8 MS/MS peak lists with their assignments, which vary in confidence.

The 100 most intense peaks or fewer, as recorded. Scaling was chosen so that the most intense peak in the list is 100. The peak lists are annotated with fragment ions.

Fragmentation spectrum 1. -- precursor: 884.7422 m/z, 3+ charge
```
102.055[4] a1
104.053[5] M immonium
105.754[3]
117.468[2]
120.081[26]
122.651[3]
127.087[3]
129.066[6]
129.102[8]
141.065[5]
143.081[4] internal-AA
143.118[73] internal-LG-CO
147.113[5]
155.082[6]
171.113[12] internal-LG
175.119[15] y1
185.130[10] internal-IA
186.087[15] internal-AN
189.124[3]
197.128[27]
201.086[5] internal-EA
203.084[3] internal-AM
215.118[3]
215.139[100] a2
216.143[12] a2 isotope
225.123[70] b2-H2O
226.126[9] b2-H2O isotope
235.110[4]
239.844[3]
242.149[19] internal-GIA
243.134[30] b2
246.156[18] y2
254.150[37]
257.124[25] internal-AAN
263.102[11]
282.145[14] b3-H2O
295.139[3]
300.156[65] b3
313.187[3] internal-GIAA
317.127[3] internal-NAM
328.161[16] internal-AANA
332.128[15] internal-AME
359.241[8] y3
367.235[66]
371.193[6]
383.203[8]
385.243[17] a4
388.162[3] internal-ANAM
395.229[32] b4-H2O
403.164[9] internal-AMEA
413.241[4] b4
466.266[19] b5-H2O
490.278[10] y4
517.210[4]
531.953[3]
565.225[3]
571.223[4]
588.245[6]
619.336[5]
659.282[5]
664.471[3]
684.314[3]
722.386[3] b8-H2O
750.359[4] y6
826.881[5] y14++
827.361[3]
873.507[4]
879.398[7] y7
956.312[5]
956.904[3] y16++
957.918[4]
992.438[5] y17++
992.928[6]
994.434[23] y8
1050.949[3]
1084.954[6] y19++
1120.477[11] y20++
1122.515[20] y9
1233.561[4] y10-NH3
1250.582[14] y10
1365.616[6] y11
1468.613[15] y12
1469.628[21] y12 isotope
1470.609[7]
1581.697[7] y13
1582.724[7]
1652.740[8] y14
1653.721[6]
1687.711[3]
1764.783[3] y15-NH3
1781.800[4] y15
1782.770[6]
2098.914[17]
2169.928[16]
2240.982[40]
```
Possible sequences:
* ELGIAANAMEALCDQKDEMEMIAR: 0.90

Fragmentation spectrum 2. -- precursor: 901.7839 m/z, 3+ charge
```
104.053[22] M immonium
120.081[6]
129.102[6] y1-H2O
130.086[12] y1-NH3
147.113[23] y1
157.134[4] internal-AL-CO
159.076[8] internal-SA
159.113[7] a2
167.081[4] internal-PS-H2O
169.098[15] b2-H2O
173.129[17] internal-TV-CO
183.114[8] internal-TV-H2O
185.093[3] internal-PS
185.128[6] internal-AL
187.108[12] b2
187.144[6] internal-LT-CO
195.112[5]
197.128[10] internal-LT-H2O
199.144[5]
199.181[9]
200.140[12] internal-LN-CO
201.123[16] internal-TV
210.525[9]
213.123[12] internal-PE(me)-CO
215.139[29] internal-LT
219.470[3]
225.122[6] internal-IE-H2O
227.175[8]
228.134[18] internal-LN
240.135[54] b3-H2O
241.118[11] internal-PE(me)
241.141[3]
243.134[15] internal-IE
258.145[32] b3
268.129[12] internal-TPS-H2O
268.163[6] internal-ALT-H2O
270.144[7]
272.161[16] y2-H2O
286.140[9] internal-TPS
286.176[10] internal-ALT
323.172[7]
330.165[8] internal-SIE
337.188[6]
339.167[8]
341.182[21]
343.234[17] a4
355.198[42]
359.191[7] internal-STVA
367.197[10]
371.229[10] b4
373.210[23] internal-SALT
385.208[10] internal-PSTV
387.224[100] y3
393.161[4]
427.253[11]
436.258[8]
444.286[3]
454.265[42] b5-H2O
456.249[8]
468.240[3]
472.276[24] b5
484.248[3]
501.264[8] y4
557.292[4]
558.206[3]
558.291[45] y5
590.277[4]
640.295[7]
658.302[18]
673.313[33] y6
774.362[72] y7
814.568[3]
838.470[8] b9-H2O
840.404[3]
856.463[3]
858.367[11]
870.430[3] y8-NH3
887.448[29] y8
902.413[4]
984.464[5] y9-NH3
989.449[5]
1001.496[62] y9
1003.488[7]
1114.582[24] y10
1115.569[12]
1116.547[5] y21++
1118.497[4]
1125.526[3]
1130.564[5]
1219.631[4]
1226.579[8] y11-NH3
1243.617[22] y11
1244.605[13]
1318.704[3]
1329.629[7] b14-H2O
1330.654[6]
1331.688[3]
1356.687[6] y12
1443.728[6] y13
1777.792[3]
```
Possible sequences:
* VSALTPSTVASDMSIELNLTDGNPE(me)K: 0.90
Elemental formula: C114H191N29O44S
Precursor mass error: -0.8 ppm
Bond coverage: 16 of 25

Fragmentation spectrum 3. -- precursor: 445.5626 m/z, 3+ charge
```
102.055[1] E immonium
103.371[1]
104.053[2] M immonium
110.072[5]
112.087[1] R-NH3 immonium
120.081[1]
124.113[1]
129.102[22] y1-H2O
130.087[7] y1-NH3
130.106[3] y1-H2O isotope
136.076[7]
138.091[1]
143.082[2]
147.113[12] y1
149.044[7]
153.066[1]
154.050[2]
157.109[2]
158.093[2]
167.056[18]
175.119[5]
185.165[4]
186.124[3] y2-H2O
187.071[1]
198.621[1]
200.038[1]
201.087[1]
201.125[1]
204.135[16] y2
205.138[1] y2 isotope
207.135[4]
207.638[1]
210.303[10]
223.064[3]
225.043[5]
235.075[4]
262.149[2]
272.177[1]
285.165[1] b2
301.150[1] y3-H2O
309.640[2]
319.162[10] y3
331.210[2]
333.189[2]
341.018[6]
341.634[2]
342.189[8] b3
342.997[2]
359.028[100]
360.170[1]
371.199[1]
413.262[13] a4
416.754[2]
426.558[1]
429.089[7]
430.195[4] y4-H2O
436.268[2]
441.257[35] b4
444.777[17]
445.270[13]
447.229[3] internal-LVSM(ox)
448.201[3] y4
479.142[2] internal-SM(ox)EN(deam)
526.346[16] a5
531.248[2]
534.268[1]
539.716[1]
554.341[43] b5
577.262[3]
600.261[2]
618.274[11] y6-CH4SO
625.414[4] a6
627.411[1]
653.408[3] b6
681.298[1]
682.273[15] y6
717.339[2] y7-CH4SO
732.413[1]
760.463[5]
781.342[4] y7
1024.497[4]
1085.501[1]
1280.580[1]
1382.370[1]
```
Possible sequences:
* RQGVLVSM(ox)EN(deam)GK: 0.99
Elemental formula: C54H95N17O20S
Precursor mass error: -0.0 ppm
Bond coverage: 9 of 11

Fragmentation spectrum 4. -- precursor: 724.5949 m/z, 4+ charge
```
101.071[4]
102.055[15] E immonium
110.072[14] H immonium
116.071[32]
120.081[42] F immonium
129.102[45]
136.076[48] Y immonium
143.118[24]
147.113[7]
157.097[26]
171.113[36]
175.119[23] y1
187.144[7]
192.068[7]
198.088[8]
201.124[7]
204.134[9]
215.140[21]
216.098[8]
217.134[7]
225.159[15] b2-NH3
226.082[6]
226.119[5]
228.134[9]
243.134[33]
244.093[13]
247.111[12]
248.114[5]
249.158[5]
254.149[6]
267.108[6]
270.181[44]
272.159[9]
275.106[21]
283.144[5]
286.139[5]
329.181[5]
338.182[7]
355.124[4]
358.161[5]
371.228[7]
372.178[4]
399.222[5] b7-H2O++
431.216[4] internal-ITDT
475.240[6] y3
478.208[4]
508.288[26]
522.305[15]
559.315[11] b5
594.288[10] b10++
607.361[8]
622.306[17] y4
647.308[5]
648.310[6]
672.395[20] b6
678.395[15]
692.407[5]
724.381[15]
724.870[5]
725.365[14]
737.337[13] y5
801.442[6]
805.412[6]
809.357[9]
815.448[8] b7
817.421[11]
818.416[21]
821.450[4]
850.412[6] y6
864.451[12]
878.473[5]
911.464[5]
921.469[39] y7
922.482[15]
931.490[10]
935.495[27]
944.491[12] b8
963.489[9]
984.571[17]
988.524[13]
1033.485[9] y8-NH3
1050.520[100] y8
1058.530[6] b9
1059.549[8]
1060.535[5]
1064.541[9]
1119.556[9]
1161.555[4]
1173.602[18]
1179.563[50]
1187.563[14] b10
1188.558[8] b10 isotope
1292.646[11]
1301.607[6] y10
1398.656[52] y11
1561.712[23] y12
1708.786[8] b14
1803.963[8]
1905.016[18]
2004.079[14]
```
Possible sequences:
* KITDTIE(me)ENEFYPNHEAIDFYHR: 0.70
* KITDTIEE(me)NEFYPNHEAIDFYHR: 0.20

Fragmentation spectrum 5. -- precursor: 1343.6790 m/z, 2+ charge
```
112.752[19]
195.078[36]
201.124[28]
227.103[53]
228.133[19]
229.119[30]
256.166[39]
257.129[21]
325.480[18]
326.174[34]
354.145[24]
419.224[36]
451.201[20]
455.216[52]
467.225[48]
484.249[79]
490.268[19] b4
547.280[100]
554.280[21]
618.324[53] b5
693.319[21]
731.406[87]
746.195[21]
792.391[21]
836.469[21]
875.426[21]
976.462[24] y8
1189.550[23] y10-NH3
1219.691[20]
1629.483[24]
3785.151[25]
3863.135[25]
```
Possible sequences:
* QFLTQYLGGPPLYTEEHGHPMLR isolated at M+2: 0.60
* PEVEFTIERYKATAEEVEELFR isolated at M+1: 0.15

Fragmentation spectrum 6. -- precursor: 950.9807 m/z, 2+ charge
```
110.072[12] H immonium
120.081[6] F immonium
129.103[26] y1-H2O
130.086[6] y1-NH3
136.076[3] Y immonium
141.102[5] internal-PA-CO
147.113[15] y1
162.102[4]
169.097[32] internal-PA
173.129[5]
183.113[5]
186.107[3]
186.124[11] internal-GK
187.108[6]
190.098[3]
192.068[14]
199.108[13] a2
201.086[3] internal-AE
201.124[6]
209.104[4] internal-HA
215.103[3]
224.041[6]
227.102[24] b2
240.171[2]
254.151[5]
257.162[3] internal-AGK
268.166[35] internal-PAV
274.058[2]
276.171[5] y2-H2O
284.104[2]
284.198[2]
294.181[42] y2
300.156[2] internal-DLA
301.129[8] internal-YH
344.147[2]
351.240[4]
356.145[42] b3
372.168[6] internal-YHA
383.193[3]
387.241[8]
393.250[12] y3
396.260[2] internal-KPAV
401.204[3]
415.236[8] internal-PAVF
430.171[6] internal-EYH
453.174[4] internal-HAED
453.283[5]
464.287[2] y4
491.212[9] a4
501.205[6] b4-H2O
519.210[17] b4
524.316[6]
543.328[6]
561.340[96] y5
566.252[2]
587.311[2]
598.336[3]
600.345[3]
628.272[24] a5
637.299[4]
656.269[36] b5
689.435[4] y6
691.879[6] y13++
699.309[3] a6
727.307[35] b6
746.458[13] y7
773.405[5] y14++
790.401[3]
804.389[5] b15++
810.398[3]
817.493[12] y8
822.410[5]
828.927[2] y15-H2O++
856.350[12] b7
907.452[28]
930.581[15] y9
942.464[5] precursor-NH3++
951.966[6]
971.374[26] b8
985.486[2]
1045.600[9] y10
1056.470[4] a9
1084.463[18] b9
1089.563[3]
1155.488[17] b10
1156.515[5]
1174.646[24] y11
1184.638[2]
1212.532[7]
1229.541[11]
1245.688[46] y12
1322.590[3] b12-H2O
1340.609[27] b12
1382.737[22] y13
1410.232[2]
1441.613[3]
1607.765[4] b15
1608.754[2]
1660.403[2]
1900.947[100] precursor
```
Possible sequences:
* PEEYHAEDLAGKPAVFK: 0.90
Elemental formula: C87H129N21O27
Precursor mass error: +5.3 ppm
Bond coverage: 15 of 16
Specificity: one end was not made by the enzyme

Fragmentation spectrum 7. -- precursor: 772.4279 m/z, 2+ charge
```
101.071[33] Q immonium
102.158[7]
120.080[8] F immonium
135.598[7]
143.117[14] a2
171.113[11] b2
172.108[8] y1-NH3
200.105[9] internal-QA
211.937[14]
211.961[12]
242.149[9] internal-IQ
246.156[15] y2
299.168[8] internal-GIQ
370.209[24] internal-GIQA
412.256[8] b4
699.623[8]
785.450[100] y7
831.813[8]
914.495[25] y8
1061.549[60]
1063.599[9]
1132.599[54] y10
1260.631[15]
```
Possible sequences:
* LGIQAFEPTLVEGR(me): 0.25
* LGIQAFEPTLVE(me)GR: 0.15

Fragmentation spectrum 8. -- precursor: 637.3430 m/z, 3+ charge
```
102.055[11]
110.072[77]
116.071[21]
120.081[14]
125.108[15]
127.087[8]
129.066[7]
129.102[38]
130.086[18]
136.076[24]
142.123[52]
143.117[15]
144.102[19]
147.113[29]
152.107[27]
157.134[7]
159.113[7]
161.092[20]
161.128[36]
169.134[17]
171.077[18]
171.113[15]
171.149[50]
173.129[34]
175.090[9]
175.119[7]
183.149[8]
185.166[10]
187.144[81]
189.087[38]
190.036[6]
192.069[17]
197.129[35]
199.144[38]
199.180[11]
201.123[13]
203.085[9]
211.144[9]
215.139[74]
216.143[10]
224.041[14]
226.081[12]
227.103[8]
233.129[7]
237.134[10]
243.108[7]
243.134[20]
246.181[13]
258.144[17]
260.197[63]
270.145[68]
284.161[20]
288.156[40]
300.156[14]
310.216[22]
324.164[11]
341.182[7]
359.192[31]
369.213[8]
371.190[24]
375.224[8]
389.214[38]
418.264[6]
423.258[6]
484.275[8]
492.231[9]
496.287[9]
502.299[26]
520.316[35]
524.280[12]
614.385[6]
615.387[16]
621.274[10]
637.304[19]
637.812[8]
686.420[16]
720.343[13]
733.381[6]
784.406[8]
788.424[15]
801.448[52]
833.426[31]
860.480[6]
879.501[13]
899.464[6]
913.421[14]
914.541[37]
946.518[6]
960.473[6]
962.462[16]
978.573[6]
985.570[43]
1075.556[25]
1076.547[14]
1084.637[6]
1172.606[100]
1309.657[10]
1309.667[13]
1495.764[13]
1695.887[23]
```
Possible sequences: no confident match

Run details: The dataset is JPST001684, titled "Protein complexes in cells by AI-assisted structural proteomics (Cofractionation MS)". Source species: Bacillus subtilis subsp. subtilis str. 168. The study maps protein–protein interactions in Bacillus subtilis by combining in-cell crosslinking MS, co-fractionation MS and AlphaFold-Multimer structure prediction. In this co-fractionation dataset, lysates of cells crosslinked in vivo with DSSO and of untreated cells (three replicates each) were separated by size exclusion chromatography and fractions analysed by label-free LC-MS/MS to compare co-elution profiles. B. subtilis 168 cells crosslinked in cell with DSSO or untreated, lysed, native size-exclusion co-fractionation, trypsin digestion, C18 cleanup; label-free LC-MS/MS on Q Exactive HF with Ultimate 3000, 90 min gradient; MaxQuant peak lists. Peptides were produced with trypsin as the protease.